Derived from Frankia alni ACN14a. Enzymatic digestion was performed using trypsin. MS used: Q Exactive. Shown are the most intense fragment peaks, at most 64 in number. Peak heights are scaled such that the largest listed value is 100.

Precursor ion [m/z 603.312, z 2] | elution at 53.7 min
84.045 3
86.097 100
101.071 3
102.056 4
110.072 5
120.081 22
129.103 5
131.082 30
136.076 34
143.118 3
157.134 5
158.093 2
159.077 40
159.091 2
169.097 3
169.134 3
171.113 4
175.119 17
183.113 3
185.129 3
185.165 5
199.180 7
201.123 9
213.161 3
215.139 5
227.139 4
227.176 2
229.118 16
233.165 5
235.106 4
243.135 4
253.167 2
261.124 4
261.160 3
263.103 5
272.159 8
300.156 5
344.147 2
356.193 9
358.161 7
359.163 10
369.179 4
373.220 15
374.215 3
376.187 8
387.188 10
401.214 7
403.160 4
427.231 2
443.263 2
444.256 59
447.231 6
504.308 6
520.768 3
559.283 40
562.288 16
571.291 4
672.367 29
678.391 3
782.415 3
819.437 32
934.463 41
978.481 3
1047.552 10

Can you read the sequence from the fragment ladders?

Given a precursor m/z of 603.312 and a charge of 2+, the neutral mass equals 1204.609 Da.

y ions read from the C-terminal end; the starting point is water plus a proton (19.018):
y1 175.119: +156.101 = R
y3 373.220: +198.101 = a gap (could be P + T, in either order)
y4 444.256: +71.036 = A
y5 559.283: +115.027 = D
y6 672.367: +113.084 = L/I
y7 819.437: +147.070 = F
y8 934.463: +115.026 = D
y9 1047.552: +113.089 = L/I
From the final y ion to the full peptide (MH+): 158.06 = a gap (could be A + S, or G + T, in either order)

b series, N-terminal residue first, counted from a proton (1.007):
b2 159.077: +158.070 = a gap (could be A + S, or G + T, in either order)
b3 272.159: +113.082 = L/I
b4 387.188: +115.029 = D

Combined: [gap 158.070]LDFLDA[gap 198.101]R. These steps give only the mass of each gap. L stands for leucine or isoleucine, which have the same mass.

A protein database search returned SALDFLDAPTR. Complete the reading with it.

158.070 Da is SA, whose residues add up to 158.069.
198.101 Da is PT, whose residues add up to 198.100.
Peptide mass: 1204.609 Da (calculated).

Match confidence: almost certain, 99%
Peaks accounted for:
175.119 → y1
373.220 → y3
444.256 → y4
559.283 → y5
672.367 → y6
819.437 → y7
934.463 → y8
1047.552 → y9
159.077 → b2
272.159 → b3
387.188 → b4
158.093 → y1-NH3
356.193 → y3-NH3
427.231 → y4-NH3
401.214 → y7-H2O^2
369.179 → b4-H2O
131.082 → a2
157.134 → AL-CO internal
169.097 → AP internal
185.129 → AL internal
201.123 → LD-CO internal
229.118 → LD internal
233.165 → FL-CO internal
235.106 → DF-CO internal
261.160 → FL internal
263.103 → DF internal
300.156 → ALD internal
376.187 → LDF internal
86.097 → immonium L/I
120.081 → immonium F